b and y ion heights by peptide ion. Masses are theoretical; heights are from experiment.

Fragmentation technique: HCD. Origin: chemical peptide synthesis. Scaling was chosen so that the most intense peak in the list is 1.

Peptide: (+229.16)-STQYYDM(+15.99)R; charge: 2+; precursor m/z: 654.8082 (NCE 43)
175.119/0.77 y1
317.202/0.45 b1
322.154/0.50 y2
418.250/0.36 b2
546.308/1.00 b3
709.372/0.55 b4
872.435/0.14 b5
987.462/0.59 b6

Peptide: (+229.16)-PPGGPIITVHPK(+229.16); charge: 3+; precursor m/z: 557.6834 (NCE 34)
237.168/0.04 y2++
305.697/0.15 y3++
355.232/0.02 y4++
376.276/0.15 y1
405.755/0.02 y5++
473.328/1.00 y2
481.297/0.02 b3
538.319/0.19 b4
599.861/0.06 b10++
610.387/0.16 y3
672.914/0.02 y11++
709.456/0.04 y4
748.456/0.27 b6
810.503/0.05 y5
861.540/0.07 b7
962.587/0.12 b8
1061.656/0.13 b9

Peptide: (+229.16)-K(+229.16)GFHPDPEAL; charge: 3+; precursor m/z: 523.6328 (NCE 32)
132.102/0.08 y1
203.139/0.07 y2
396.263/0.05 b3++
429.234/0.09 y4
464.792/0.52 b4++
513.318/0.01 b5++
570.832/1.00 b6++
619.358/0.03 b7++
641.314/0.02 y6
683.880/0.19 b8++
719.398/0.06 b9++
791.518/0.02 b3
928.577/0.03 b4

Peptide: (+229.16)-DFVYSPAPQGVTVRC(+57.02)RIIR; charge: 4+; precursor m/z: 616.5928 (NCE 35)
175.119/0.28 y1
288.203/0.02 y2
345.197/0.23 b1
401.287/0.03 y3
453.266/0.01 y11+++
485.617/0.59 y12+++
492.266/0.52 b2
509.296/0.04 y13+++
537.322/0.06 y8++
541.647/0.14 y14+++
570.658/0.05 y15+++
591.334/1.00 b3
615.367/0.15 y10++
679.396/0.14 y11++
717.419/0.02 y5
727.922/0.71 y12++
754.397/0.41 b4
763.441/0.14 y13++
811.967/0.28 y14++
841.429/0.38 b5
855.483/0.07 y15++
1009.519/0.06 b7

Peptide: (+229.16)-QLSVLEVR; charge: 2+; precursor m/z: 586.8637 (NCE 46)
175.119/1.00 y1
274.187/1.00 y2
358.229/0.60 b1
403.230/0.05 y3
471.313/0.35 b2
516.314/0.07 y4
558.345/0.88 b3
615.382/0.06 y5
657.413/0.51 b4
702.414/0.09 y6
770.497/0.20 b5
815.499/0.08 y7
899.540/0.08 b6

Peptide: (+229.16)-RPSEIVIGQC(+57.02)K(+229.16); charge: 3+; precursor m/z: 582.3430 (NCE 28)
193.639/0.04 b1++
268.657/0.08 y2++
332.686/0.11 y3++
350.203/0.23 b4++
361.197/0.11 y4++
376.276/0.23 y1
406.745/0.28 b5++
417.739/0.21 y5++
456.279/1.00 b6++
512.821/0.90 b7++
536.306/0.59 y2
541.332/0.35 b8++
605.361/0.32 b9++
664.365/0.20 y3
685.377/0.08 b10++
721.386/0.84 y4
812.483/0.06 b5
834.471/0.31 y5
911.551/0.27 b6
933.539/0.06 y6
1024.635/0.16 b7

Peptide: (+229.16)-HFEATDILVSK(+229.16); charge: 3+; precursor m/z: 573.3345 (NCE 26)
281.692/0.03 y3++
322.174/0.02 b3++
338.234/0.02 y4++
357.692/0.05 b4++
367.229/0.02 b1
376.276/0.20 y1
408.216/0.03 b5++
463.308/0.73 y2
465.730/1.00 b6++
514.298/0.01 b2
522.272/0.41 b7++
562.376/0.63 y3
578.814/0.14 b8++
628.348/0.01 b9++
643.340/0.03 b3
671.864/0.01 b10++
675.460/0.23 y4
714.377/0.03 b4
788.544/0.02 y5
815.425/0.02 b5
903.571/0.01 y6
930.452/0.28 b6
1043.536/0.17 b7
1156.620/0.06 b8

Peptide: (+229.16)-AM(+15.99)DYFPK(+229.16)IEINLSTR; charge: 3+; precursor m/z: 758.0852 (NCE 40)
175.119/0.56 y1
276.167/0.09 y2
301.207/1.00 b1
363.199/0.09 y3
448.243/0.02 b2
476.283/0.09 y4
563.270/0.21 b3
590.326/0.11 y5
651.901/0.03 y9++
664.360/0.09 b7++
700.427/0.65 y10++
703.410/0.34 y6
720.902/0.02 b8++
726.333/0.08 b4
773.961/0.16 y11++
785.423/0.08 b9++
832.452/0.23 y7
855.493/0.34 y12++
873.401/0.06 b5
898.987/0.04 b11++
913.006/0.08 y13++
945.536/0.28 y8
955.529/0.09 b12++
1049.568/0.03 b14++
1302.794/0.07 y9
1399.847/0.27 y10
1546.915/0.04 y11

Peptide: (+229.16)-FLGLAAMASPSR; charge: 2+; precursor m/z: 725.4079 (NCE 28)
175.119/0.28 y1
359.204/0.21 y3
377.239/1.00 b1
446.236/0.19 y4
490.323/0.68 b2
517.273/0.15 y5
547.344/0.30 b3
648.313/0.16 y6
660.428/0.44 b4
719.350/0.28 y7
790.388/0.51 y8
802.502/0.49 b6
903.472/0.15 y9
933.543/0.26 b7
960.493/0.70 y10
1004.580/0.30 b8
1073.577/0.64 y11
1091.612/0.39 b9
1275.697/0.09 b11

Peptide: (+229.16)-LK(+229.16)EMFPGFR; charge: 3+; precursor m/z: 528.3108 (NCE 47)
175.119/0.95 y1
238.634/0.03 y4++
322.187/0.07 y2
343.254/0.30 b1
350.760/0.16 b2++
379.209/0.09 y3
415.281/1.00 b3++
442.210/0.07 y7++
476.262/0.53 y4
480.801/0.58 b4++
554.335/0.17 b5++
602.862/0.03 b6++
620.839/0.03 y8++
623.330/0.09 y5
631.373/0.04 b7++
700.512/0.03 b2
754.370/0.14 y6
829.555/0.05 b3
883.413/0.06 y7
960.595/0.03 b4

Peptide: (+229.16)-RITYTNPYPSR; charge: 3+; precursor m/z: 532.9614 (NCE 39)
175.119/0.40 y1
180.106/0.02 y3++
193.639/0.08 b1++
262.151/0.02 y2
300.705/0.08 b3++
310.164/0.16 y5++
359.204/0.67 y3
367.185/0.01 y6++
382.237/0.05 b4++
386.271/0.04 b1
432.761/0.17 b5++
489.782/1.00 b6++
522.267/0.22 y4
538.309/0.31 b7++
600.403/0.02 b3
619.320/0.87 y5
619.840/0.13 b8++
711.883/0.05 b10++
733.363/0.13 y6
763.466/0.04 b4
834.410/0.06 y7
864.514/0.05 b5
978.557/0.19 b6
997.474/0.02 y8
1098.521/0.02 y9